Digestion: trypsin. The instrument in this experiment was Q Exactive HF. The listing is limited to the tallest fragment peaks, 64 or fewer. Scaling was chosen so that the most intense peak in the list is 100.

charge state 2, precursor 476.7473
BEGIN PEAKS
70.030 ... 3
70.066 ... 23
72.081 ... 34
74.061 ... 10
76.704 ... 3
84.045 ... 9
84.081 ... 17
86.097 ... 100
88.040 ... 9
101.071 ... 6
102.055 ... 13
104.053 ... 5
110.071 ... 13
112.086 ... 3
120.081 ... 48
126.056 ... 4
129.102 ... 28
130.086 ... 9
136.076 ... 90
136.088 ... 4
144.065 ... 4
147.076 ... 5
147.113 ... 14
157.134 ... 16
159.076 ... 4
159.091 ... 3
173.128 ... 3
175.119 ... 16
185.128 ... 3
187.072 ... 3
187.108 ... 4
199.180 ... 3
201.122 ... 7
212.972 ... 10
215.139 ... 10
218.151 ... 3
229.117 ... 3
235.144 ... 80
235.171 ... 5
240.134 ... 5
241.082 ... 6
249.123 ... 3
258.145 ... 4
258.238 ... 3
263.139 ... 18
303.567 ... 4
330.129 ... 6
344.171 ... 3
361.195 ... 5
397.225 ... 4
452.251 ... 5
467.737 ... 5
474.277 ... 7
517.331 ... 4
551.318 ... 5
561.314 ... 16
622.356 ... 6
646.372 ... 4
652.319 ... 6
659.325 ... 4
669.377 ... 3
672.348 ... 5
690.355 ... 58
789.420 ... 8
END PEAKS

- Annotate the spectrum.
  y1 (175.119), y2 (361.195), y3 (474.277), y4 (561.314), y5 (690.355), y6 (789.420), b2 (263.139), y2-NH3 (344.171), y5-H2O (672.348), a2 (235.144), precursor-H2O(2+) (467.737), int. SL-CO (173.128), int. SL (201.122), int. VE (229.117), immonium V (72.081), immonium E-H2O (84.045), immonium L/I (86.097), immonium E (102.055), immonium R-NH3 (112.086), immonium Y (136.076), immonium W (159.091)

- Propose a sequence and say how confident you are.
  YVESLWR, probability 0.99

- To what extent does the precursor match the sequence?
  The theoretical m/z is 476.7480, which gives an error of -1.4 ppm.

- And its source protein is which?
  Cytosolic phospholipase A2 (PLA2G4A, A4IFJ5), residues 275 to 281.